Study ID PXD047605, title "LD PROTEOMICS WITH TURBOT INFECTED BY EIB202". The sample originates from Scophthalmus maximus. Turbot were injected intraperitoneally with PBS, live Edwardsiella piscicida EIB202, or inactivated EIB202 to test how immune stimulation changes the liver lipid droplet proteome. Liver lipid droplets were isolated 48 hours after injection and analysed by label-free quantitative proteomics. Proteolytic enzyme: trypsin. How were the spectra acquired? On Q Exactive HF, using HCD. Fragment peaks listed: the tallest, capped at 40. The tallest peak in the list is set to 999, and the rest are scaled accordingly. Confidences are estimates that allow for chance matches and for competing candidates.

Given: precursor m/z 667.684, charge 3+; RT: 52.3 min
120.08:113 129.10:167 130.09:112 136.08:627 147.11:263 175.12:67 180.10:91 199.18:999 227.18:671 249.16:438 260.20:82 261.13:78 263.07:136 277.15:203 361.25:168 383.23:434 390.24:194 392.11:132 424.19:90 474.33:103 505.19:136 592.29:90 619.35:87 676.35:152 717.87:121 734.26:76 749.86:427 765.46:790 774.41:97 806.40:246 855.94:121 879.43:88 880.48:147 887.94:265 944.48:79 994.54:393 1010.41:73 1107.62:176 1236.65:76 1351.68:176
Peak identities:
147.11 y1
260.20 y2
361.25 y3
474.33 y4
765.46 y6
383.23 y6++
880.48 y7
994.54 y8
1107.62 y9
1236.65 y10
1351.68 y11
676.35 y11++
749.86 y12++
806.40 y13++
887.94 y14++
592.29 y14+++
944.48 y15++
227.18 b2
390.24 b3
129.10 y1-H2O
130.09 y1-NH3
717.87 y12-CH4SO++
774.41 y13-CH4SO++
855.94 y14-CH4SO++
879.43 y14-NH3++
199.18 a2
249.16 internal LY-CO
261.13 internal LM[Oxidation]
263.07 internal M[Oxidation]D
277.15 internal LY
392.11 internal M[Oxidation]DE
424.19 internal YLM[Oxidation]
505.19 internal LM[Oxidation]DE
619.35 internal PH[Carbamidomethyl]LTI
136.08 imm(Y)
Putative peptide: ILYLM[Oxidation]DEINDPH[Carbamidomethyl]LTIK
Confidence in the match: 75%